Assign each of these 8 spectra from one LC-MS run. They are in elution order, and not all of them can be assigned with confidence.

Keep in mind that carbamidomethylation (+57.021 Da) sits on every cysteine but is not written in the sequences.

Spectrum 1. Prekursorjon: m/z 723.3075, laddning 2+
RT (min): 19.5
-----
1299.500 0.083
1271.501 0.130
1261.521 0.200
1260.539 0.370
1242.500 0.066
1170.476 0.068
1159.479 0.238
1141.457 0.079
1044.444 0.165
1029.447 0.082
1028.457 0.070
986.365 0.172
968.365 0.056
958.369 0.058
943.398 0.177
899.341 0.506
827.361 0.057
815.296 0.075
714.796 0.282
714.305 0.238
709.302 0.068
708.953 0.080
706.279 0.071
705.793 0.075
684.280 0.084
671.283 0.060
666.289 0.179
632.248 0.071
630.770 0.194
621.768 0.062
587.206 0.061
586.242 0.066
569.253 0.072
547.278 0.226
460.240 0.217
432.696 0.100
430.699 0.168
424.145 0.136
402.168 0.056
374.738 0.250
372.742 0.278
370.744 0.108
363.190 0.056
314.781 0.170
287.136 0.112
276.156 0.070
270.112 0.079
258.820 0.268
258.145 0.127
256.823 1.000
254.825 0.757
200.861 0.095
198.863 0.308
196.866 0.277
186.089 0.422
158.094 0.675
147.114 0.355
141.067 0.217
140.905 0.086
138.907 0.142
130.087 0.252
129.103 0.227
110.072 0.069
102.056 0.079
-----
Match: NATDTSATDSPSEK and a sodium ion in place of a proton (+21.982 Da), position not fixed by the fragments, 0.90
Protein's organism: Candida albicans
Marked peaks: 158.094 a(2), 899.341 b(9), 186.089 b(2), 1260.539 y(12), 147.114 y(1), 714.796 p-NH3++, 130.087 y(1)-NH3, 1159.479 y(11), 714.305 p-H2O++, 129.103 y(1)-H2O, 547.278 y(5), 460.240 y(4), 630.770 y(12)++, 666.289 y(13)++, 943.398 y(9), 986.365 b(10), 1044.444 y(10), 1271.501 a(13), 258.145 y(2)-H2O, 287.136 b(3), 684.280 y(6), 1299.500 b(13), 1141.457 y(11)-H2O, 102.056 Imm-E, 270.112 b(3)-NH3, 276.156 y(2), 1170.476 b(12), 1242.500 y(12)-H2O, 621.768 y(12)-H2O++, 363.190 y(3), 968.365 b(10)-H2O, 402.168 b(4)

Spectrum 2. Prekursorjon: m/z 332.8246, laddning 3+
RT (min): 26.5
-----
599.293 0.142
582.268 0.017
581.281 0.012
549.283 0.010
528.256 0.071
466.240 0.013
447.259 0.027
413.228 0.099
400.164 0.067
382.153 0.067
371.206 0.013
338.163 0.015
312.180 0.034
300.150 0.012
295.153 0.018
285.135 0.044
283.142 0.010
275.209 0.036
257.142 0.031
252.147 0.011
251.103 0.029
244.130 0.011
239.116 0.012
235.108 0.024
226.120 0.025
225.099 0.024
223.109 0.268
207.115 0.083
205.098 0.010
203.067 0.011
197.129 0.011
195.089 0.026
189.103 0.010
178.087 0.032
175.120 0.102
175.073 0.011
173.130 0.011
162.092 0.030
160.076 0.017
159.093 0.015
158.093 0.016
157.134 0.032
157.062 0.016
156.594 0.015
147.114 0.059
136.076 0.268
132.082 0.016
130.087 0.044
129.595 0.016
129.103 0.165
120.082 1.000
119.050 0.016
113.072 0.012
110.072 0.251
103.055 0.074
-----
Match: FSYADTHR, 0.99
Mods: none
Protein's organism: Candida albicans
Marked peaks: 120.082 Imm-F, 223.109 SY-CO internal, 136.076 Imm-Y, 110.072 Imm-H, 599.293 y(5), 175.120 y(1), 413.228 y(3), 207.115 y(3)++, 528.256 y(4), 312.180 y(2), 251.103 SY internal, 235.108 b(2), 295.153 y(2)-NH3, 582.268 y(5)-NH3, 158.093 y(1)-NH3, 156.594 y(2)++, 239.116 TH internal, 581.281 y(5)-H2O, 300.150 y(5)++

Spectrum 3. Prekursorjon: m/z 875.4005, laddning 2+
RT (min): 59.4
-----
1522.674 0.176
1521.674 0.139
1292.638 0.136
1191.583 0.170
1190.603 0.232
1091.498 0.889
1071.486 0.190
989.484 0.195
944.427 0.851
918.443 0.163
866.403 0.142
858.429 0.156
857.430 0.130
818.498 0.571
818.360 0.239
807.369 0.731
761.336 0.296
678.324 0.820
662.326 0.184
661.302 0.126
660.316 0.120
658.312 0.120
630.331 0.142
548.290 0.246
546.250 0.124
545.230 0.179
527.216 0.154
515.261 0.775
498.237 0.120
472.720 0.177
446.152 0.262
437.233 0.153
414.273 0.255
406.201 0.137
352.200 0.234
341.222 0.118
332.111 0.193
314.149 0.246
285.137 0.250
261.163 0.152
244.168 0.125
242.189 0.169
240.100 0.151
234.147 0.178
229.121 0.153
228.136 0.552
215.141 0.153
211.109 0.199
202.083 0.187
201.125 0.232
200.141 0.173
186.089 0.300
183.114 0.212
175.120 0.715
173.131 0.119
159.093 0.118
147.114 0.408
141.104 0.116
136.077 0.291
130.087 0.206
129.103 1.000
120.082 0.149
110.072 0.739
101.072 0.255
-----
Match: INSDEVFHEYPNER picked at isotope +1, 0.99
Mods: none
Protein's organism: Candida albicans
Marked peaks: 1091.498 y(8), 944.427 y(7), 678.324 y(5), 515.261 y(4), 110.072 Imm-H, 807.369 y(6), 175.120 y(1), 228.136 b(2), 761.336 y(12)++, 136.077 Imm-Y, 446.152 NSDE internal, 285.137 FH internal, 818.360 y(13)++, 201.125 EV-CO internal, 211.109 b(2)-NH3, 332.111 SDE internal, 1071.486 b(9), 202.083 NS internal, 472.720 y(7)++, 1522.674 y(12) M+1, 200.141 a(2), 229.121 EV internal, 120.082 Imm-F, 1521.674 y(12), 661.302 y(5)-NH3, 546.250 y(8)++, 658.312 b(6), 498.237 y(4)-NH3

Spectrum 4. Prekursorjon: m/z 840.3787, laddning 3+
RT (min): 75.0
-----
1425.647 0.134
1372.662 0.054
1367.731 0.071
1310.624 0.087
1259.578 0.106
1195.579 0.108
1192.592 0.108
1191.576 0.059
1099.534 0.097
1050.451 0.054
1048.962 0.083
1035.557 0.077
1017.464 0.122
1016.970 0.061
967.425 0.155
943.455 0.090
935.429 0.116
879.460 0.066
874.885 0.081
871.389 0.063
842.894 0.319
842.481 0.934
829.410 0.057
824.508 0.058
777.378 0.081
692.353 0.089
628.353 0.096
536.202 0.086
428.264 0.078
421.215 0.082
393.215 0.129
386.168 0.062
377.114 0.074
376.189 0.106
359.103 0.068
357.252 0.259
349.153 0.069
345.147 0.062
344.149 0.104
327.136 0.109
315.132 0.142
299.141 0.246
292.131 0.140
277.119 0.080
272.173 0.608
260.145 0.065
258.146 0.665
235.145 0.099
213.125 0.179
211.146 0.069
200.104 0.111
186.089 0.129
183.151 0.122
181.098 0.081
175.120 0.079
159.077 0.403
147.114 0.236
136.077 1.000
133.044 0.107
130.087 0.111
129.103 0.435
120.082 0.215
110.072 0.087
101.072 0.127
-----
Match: TGVYYGQCSELCGVNHGMM[Oxidation]PIK picked at isotope +2, 0.50; or TGVYYGQCSELCGVNHGM[Oxidation]MPIK picked at isotope +2, 0.50
Too few site-determining ions to place the modification firmly.
Protein's organism: Candida albicans
Marked peaks for the leading candidate: 136.077 Imm-Y, 258.146 b(3), 129.103 y(1)-H2O, 159.077 b(2), 842.894 y(15)-CH4SO++, 357.252 y(3), 147.114 y(1), 967.425 y(17)++, 393.215 a(4), 101.072 Imm-Q, 935.429 y(17)-CH4SO++, 130.087 y(1)-NH3, 1195.579 y(11)-CH4SO, 133.044 Imm-C(cam), 1259.578 y(11), 628.353 y(6)-CH4SO, 943.455 y(8), 692.353 y(6), 110.072 Imm-H, 1048.962 y(18)++, 421.215 b(4), 874.885 y(15)++, 377.114 CSE internal, 349.153 YGQ internal, 359.103 CSE-H2O internal, 879.460 y(8)-CH4SO, 829.410 y(7), 1372.662 y(12)

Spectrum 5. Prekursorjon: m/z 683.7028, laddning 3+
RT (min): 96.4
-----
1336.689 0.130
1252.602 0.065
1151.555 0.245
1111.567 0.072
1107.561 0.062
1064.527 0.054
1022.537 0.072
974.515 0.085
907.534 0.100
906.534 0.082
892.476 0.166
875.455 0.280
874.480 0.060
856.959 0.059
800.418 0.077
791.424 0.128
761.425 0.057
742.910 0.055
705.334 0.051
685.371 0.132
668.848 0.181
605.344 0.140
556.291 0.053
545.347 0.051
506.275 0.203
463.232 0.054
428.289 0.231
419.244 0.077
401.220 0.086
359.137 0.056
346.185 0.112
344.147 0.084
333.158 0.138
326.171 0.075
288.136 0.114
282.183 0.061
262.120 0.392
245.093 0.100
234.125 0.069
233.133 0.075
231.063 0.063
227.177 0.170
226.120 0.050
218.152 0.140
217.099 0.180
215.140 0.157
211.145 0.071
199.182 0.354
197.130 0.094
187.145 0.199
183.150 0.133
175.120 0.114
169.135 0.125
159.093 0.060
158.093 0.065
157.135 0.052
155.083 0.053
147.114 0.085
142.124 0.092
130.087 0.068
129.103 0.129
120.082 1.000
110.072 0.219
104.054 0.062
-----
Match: IIMTGPVPQHVGIIMDGNR picked at isotope +1, 0.90
Mods: none
Protein's organism: Candida albicans
Marked peaks: 199.182 a(2), 110.072 Imm-H, 668.848 y(12)++, 227.177 b(2), 1336.689 y(12), 175.120 y(1), 346.185 y(3), 974.515 y(9), 800.418 y(7)-H2O, 1111.567 y(10), 158.093 y(1)-NH3, 104.054 Imm-M, 556.291 y(10)++, 705.334 y(6)

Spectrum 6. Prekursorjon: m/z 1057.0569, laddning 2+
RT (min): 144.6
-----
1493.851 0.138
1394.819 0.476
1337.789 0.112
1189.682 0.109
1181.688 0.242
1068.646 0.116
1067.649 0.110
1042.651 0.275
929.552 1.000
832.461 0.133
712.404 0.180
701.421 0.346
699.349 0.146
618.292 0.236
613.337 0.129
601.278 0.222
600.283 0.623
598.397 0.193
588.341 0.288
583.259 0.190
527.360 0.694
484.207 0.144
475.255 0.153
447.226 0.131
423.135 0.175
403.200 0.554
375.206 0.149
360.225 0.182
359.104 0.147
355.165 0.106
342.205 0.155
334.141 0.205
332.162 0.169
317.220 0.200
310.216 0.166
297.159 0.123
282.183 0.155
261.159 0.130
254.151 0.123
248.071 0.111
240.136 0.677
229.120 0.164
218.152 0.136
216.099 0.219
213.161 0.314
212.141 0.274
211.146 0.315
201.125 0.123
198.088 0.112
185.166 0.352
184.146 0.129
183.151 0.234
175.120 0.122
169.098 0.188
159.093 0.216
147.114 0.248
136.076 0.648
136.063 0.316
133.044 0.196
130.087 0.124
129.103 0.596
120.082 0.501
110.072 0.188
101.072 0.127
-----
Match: IVESCFDAFIPAYAPIVAK picked at isotope +2, 0.99
Mods: only the fixed ones
Protein's organism: Candida albicans
Marked peaks: 929.552 y(9), 527.360 y(5), 136.076 Imm-Y, 129.103 y(1)-H2O, 403.200 PAYA internal, 120.082 Imm-F, 185.166 a(2), 213.161 b(2), 147.114 y(1), 334.141 FDA internal, 317.220 y(3), 133.044 Imm-C(cam), 598.397 y(6), 423.135 CFD internal, 332.162 PAY internal, 310.216 PIV internal, 282.183 IPA internal, 342.205 b(3), 218.152 y(2), 447.226 DAFI internal, 613.337 PAYAPI internal, 130.087 y(1)-NH3, 201.125 y(2)-NH3

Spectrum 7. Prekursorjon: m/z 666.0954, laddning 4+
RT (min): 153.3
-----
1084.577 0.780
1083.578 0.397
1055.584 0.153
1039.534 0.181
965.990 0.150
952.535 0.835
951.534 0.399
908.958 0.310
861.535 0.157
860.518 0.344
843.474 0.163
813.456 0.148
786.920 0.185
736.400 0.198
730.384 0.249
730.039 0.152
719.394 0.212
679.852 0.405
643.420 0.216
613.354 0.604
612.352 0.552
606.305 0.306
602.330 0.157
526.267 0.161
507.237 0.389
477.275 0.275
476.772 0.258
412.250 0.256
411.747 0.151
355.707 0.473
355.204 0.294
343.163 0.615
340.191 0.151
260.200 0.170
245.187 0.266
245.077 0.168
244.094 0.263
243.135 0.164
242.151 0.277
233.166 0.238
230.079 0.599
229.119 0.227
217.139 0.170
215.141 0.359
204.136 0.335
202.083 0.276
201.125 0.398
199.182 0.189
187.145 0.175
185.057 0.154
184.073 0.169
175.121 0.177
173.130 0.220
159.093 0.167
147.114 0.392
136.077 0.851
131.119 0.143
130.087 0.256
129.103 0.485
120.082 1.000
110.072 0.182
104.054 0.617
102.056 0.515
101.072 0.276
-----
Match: NDLLQFLDETLSSENKHELSSLK picked at isotope +1, 0.90
Mods: none
Protein's organism: Candida albicans
Marked peaks: 120.082 Imm-F, 343.163 b(3), 230.079 b(2), 102.056 Imm-E, 129.103 y(1)-H2O, 679.852 y(12)++, 147.114 y(1), 908.958 y(16)++, 606.305 y(16)+++, 101.072 Imm-Q, 202.083 a(2), 130.087 y(1)-NH3, 736.400 y(13)++, 786.920 y(14)++, 110.072 Imm-H, 260.200 y(2), 1055.584 y(9), 813.456 y(7)

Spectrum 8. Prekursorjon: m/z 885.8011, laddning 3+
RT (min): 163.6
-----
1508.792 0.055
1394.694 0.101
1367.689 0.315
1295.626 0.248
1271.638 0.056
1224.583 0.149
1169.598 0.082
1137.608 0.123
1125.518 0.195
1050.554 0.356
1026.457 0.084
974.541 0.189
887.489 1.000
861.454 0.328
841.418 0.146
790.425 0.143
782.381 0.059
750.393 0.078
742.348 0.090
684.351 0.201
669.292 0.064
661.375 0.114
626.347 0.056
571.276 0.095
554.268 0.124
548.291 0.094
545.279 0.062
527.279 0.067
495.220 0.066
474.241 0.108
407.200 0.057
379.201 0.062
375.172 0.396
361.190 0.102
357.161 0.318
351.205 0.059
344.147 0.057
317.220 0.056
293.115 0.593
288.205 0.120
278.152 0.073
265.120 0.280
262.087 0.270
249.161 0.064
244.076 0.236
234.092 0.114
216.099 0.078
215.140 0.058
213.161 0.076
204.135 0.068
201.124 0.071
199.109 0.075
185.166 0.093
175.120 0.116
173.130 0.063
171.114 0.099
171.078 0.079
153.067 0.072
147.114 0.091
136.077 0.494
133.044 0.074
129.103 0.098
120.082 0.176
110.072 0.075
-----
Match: VLETLHELDPPTTAYLAELMELR picked at isotope +1, 0.90
Mods: none
Protein's organism: Candida albicans
Marked peaks: 136.077 Imm-Y, 1050.554 b(9), 861.454 y(7), 974.541 y(8), 790.425 y(6), 1137.608 y(9), 288.205 y(2), 175.120 y(1), 661.375 y(5), 548.291 y(4), 185.166 a(2), 750.393 b(14)-H2O++, 213.161 b(2), 110.072 Imm-H, 495.220 HELD internal

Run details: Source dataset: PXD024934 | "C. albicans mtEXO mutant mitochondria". Sample: Candida albicans. Conditions of this sample: material: isolated mitochondria; extract: FASP trypsin digest. Protein cleavage by trypsin. Acquired on LTQ Orbitrap Elite with HCD.